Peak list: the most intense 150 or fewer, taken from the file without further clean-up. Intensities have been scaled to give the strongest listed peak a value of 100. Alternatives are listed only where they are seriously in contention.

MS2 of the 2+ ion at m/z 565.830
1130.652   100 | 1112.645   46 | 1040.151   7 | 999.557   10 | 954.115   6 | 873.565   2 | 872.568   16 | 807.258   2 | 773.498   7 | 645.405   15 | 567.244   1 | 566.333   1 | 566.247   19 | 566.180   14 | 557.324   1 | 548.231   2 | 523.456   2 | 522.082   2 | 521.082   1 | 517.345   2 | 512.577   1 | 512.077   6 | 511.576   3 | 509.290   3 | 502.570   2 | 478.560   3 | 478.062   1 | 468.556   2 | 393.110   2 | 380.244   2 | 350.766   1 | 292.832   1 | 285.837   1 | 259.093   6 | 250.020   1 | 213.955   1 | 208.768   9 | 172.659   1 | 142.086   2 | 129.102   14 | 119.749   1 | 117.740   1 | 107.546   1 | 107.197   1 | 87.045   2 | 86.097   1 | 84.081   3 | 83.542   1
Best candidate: EEVKQTKRL
Match confidence: 99%
Formula: C48H87N15O16
Theoretical neutral mass: 1129.6455 Da
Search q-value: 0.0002
Organism: Homo sapiens
Precursor neutral mass: 1129.645 Da
Residues the ladder does not order: T6-R8
Assignments: 1130.652 is parent | 872.568 is y7 | 645.405 is y5 | 999.557 is b8 | 773.498 is y6 | 259.093 is b2 | 84.081 is Imm-K-NH3 | 517.345 is y4 | 873.565 is y7 13C | 86.097 is Imm-L/I

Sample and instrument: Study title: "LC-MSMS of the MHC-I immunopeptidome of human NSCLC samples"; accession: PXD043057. The analysed material came from Homo sapiens. Proteogenomic study of the MHC class I immunopeptidome of primary non-small cell lung cancer tumors, using sample-specific RNA-seq databases to identify MHC I-associated peptides and classify them as mutated or unmutated tumor antigens. All runs are tumor samples from individual patients, some injected twice, with no treatment or control groups. Recorded for this sample: material: lung tumor tissue; clinical group: non-small cell lung carcinoma; extract: MHC class I immunoprecipitation (W6/32), eluted peptides. Take into account that no protease digestion was applied to these peptides. Data were collected on orbitrap.